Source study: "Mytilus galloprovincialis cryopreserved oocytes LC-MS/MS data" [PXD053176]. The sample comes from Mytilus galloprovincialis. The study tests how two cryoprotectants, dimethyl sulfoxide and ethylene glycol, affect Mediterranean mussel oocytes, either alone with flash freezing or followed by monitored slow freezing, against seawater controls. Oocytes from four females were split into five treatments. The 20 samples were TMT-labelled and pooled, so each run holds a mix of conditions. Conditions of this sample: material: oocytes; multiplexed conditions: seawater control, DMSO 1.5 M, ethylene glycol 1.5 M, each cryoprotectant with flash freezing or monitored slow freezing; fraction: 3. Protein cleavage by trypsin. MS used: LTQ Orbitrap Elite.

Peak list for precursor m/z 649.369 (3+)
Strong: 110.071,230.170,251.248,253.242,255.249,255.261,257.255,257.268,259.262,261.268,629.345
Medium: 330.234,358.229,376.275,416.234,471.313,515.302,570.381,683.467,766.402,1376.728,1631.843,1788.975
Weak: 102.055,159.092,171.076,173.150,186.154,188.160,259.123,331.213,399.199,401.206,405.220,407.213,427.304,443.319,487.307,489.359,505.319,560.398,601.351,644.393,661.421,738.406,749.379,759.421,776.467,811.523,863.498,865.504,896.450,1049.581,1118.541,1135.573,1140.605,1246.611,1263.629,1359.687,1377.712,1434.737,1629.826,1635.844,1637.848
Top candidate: [TMT6plex]-QLVLQEETDREK[TMT6plex] (confident, 99%)
Modifications: a TMT 6/10/11-plex tag on the N-terminus and a TMT 6/10/11-plex tag on K12; Elemental formula: C78[13C]8H146N20[15N]2O28; Calculated mass: 1945.0886 Da; Share of listed intensity explained: 28%; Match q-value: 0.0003; Organism: Mytilus galloprovincialis
Ions assigned: 102.06 is E immonium, 230.17 is cleaved tag, 330.23 is a1, 331.21 is y3^2+, 358.23 is b1, 376.28 is y1, 443.32 is a2, 471.31 is b2, 487.31 is y2-18, 505.32 is y2, 570.38 is b3, 644.39 is y3-17, 661.42 is y3, 683.47 is b4, 738.41 is y10^2+, 759.42 is y4-17, 811.52 is b5, 1135.57 is y7, 1246.61 is y8-17, 1263.63 is y8, 1359.69 is y9-17, 1376.73 is y9
Further peaks fit a co-eluting peptide: [TMT6plex]-GEVNHEWSSEAIK[TMT6plex] (3+), giving 416.23 is b2, 489.36 is y2, 515.30 is b3, 560.40 is y3, 629.35 is b4, 766.40 is b5, 776.47 is y5, 863.50 is y6, 1049.58 is y7